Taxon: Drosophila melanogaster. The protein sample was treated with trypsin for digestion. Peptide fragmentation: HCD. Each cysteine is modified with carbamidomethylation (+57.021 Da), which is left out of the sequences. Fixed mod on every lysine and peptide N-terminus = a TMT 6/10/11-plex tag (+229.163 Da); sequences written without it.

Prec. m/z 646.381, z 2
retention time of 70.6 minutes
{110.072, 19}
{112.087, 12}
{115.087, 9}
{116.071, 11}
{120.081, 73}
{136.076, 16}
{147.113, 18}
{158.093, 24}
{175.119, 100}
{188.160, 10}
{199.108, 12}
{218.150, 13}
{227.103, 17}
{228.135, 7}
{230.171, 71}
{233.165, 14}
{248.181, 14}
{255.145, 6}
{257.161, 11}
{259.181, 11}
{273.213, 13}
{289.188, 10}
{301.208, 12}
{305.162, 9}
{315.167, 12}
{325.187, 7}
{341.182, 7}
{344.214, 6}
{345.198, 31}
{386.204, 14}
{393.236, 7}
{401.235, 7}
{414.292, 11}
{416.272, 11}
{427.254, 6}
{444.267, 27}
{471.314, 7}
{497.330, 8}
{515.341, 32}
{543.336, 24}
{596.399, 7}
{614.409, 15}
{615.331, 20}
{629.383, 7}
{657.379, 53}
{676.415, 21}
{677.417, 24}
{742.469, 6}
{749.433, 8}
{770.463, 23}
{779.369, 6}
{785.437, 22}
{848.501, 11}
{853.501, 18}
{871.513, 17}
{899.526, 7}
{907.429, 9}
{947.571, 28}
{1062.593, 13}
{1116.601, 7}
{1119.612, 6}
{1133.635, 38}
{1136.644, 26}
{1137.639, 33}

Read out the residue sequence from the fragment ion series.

In neutral form, the 2+ precursor at m/z 646.381 has a mass of 1290.747 Da.

y series, read from the C-terminus, starting from water plus a proton (19.018):
y1 175.119: +156.101 = R
y? 749.433: +574.314 = a gap, not read here
y? 848.501: +99.068 = V
y? 947.571: +99.070 = V
From the last y ion up to MH+: 344.18 = D with the terminal +229.16

b series, N-terminal residue first, counted from a proton (1.007):
b1 345.198: +344.191 = D with the terminal +229.16
b2 444.267: +99.069 = V
b3 543.336: +99.069 = V
b4 657.379: +114.043 = N
b5 770.463: +113.084 = L/I
b6 871.513: +101.050 = T
Delta mass, final b ion to full peptide (MH+ minus water): 402.23 = a gap, not read here

From b 871.513, y 175.119 and the neutral mass: 246.13 = a mass that would fit F + V

Sequence with mass gaps: DVVNLT[246.13 Da]R. I and L are not distinguished.

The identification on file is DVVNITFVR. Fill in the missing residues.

246.13 Da is FV, whose residues add up to 246.137.
Total: 1290.750 Da calculated, 1290.747 Da from the precursor.

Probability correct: 0.99
What each peak is:
* 175.119 = y1
* 120.081 = immonium F
* 230.171 = cleaved tag
* 657.379 = b4
* 515.341 = a3
* 345.198 = b1
* 947.571 = y8
* 444.267 = b2
* 158.093 = y1-NH3
* 543.336 = b3
* 770.463 = b5
* 853.501 = b6-H2O
* 871.513 = b6
* 112.087 = immonium R-NH3
* 416.272 = a2
* 848.501 = y7
* 257.161 = y2-NH3
* 749.433 = y6
* 228.135 = int NI
* 629.383 = a4
* 742.469 = a5